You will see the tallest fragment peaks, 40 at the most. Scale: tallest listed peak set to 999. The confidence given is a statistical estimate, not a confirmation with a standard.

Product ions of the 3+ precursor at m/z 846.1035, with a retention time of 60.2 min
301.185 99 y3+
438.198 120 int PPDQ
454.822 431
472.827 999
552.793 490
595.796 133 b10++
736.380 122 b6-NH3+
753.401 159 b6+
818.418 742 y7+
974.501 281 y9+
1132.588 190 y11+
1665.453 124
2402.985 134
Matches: {"QLLHNFPPDQLTSAGVPFWSGPK": "90%"}
Calculated mass: 2535.2910 Da | Intensity explained: 46% | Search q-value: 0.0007 | Order not fixed by the main ion series: Q1-F6, P7-Q10, L11-T12, S13-A14, G15-V16, P17-S20, G21-K23

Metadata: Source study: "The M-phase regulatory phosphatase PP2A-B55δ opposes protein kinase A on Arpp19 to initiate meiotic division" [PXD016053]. Organism: Xenopus laevis. Proteolytic enzyme: trypsin. Analysis was carried out on Q Exactive Plus.